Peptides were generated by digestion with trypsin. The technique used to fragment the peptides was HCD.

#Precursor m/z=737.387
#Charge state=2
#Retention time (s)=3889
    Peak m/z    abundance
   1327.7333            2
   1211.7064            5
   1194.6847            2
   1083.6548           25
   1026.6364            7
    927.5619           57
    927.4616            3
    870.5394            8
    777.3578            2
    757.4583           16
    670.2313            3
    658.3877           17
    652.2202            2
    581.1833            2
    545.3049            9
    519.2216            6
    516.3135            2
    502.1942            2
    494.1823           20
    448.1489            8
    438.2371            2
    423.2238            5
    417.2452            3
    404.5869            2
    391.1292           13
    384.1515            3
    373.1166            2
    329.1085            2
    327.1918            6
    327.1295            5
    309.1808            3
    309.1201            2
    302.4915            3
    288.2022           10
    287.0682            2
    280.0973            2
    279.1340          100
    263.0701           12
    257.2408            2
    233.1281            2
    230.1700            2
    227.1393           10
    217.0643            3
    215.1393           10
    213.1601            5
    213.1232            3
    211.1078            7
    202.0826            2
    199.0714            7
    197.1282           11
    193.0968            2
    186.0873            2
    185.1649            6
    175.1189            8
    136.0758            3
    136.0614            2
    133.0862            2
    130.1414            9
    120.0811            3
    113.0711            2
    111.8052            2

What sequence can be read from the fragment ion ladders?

For precursor m/z 737.387 and charge 2+: neutral mass 1472.759 Da.

y-ion series, C-terminus onward, starting at 19.018 (water plus a proton):
y1 175.1189: +156.1011 = R
y2 288.2022: +113.0833 = L/I
y3 417.2452: +129.0430 = E
y4 545.3049: +128.0597 = Q
y5 658.3877: +113.0828 = L/I
y6 757.4583: +99.0706 = V
y7 870.5394: +113.0811 = L/I
y8 927.5619: +57.0225 = G
y9 1026.6364: +99.0745 = V
y10 1083.6548: +57.0184 = G
y11 1211.7064: +128.0516 = Q
From the last y ion to the whole peptide (MH+): 262.06 = possibly D + M(+15.99)

Starting from a proton (1.007), the b series reads from the N-terminus:
b2 263.0701: +262.0628 = possibly C(+45.99) + L/I, or D + M(+15.99), or M + M
b3 391.1292: +128.0591 = Q
b4 448.1489: +57.0197 = G

So far the sequence reads [gap 262.0628]QGVGLVLQELR, with masses in place of the unread parts. Mass does not tell L from I, so L stands for either.

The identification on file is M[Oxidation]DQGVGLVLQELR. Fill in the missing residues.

M[Oxidation]D accounts for the 262.0628 gap (calc. 262.062).
The peptide's calculated mass is 1472.766 Da.

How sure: 0.99
Assignments: 175.1189 y1, 185.1649 int(LV-28), 186.0873 int(QG), 199.0714 b2-64, 213.1601 int(LV), 263.0701 b2, 288.2022 y2, 327.1295 b3-64, 373.1166 b3-18, 384.1515 b4-64, 391.1292 b3, 417.2452 y3, 448.1489 b4, 545.3049 y4, 658.3877 y5, 757.4583 y6, 870.5394 y7, 927.5619 y8, 1026.6364 y9, 1083.6548 y10, 1194.6847 y11-17, 1211.7064 y11